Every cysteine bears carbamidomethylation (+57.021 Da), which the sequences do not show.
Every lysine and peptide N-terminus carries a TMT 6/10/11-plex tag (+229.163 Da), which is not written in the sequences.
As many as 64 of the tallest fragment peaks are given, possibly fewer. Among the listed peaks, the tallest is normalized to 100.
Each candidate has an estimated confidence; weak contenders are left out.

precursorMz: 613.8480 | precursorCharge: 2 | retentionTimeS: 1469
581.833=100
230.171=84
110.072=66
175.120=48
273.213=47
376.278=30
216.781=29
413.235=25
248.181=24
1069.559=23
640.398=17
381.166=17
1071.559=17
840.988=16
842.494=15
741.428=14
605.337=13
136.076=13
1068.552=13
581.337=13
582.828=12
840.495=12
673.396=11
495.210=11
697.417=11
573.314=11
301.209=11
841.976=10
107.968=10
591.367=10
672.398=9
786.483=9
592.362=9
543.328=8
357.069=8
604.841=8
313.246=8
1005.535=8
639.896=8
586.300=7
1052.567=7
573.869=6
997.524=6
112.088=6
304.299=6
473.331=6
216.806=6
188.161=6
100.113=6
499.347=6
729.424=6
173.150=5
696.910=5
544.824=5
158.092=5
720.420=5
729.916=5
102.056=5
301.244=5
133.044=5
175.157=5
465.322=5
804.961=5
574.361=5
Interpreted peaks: 175.120: y1, 301.209: b1, 673.396: b4, 786.483: b5, 1052.567: b7, 158.092: y1-NH3, 273.213: a1, 604.841: prec-H2O(2+), 605.337: prec-NH3(2+), 102.056: imm E, 110.072: imm H, 112.088: imm R-NH3, 230.171: cleaved tag
Call: AMLQLHER, 95%
Modifications: only the fixed ones; Chemical formula: C50[13C]4H92N15[15N]O14S; Calculated mass: 1225.6804 Da; Error: +0.8 ppm; Explained intensity: 34%; Cleavages seen: 4 of 7; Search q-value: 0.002; Protein: Integrator complex subunit 4 (Ints4, A0ABK0LSN0); Location: 252-259; Species: Rattus norvegicus; Residues the ladder does not order: M2-Q4, H6-E7

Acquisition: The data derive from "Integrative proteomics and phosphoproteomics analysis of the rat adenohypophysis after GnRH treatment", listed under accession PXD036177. Sample origin: Rattus norvegicus. Sample details: material: adenohypophysis; multiplexed conditions: negative control and GnRH (gonadorelin) treated. Protein digestion was performed with trypsin. These are HCD spectra acquired on Q Exactive HF.